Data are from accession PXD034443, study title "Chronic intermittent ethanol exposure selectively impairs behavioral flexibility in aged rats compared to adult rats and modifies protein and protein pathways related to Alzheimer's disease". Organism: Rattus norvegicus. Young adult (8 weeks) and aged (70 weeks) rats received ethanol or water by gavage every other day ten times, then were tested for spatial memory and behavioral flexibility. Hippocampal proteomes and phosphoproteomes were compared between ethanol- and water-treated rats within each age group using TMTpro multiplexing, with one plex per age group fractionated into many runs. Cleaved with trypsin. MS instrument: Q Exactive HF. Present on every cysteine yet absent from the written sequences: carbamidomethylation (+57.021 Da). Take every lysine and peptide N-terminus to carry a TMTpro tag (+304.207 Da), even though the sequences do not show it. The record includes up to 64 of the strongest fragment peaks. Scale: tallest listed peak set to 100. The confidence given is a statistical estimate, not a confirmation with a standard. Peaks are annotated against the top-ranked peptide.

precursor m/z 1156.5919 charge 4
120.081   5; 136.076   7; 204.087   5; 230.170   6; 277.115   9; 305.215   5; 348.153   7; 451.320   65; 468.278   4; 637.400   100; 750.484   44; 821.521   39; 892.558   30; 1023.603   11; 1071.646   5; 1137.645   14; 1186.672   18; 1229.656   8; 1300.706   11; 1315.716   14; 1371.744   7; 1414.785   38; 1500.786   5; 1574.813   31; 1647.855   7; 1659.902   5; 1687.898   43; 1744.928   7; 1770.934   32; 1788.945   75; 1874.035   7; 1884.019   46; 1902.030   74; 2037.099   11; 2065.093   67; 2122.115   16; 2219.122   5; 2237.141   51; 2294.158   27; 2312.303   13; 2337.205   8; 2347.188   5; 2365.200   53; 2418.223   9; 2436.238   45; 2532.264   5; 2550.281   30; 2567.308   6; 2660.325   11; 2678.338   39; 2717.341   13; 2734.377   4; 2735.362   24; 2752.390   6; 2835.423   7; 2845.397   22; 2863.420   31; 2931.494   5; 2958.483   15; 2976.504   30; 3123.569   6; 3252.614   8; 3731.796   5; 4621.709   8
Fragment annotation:
451.32	y1
637.40	y2
750.48	y3
821.52	y4
892.56	y5
1023.60	y6
1137.65	y7
1300.71	y8
1371.74	y9
1500.79	y10
1647.86	y11
2835.42	y23
468.28	b1
1071.65	b4
1186.67	b5
1315.72	b6
1414.79	b7
1574.81	b8
1687.90	b9
1788.95	b10
1902.03	b11
2065.09	b12
2122.12	b13
2237.14	b14
2294.16	b15
2365.20	b16
2436.24	b17
2550.28	b18
2678.34	b19
2735.36	b20
2863.42	b21
2976.50	b22
3123.57	b23
3252.61	b24
3731.80	b28
1770.93	b10-18
1884.02	b11-18
2219.12	b14-18
2347.19	b16-18
2418.22	b17-18
2532.26	b18-18
2660.33	b19-18
2717.34	b20-18
2845.40	b21-18
2958.48	b22-18
1659.90	a9
1874.04	a11
2037.10	a12
2337.21	a16
348.15	int(FEA)
120.08	Imm-F
136.08	Imm-Y
305.22	cleaved tag
Top candidate: YNGKDEVCLTLYGDGAANQGQIFEAYNMAALWK (confidence 99%)
Modifications: only the fixed ones
Elemental formula: C189[13C]21H319N45[15N]6O61S2
Calculated mass: 4622.3396 Da
Error: -0.2 ppm
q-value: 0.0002
Species: Rattus norvegicus
Measured neutral mass: 4622.338 Da
Order not fixed by the main ion series: N2-K4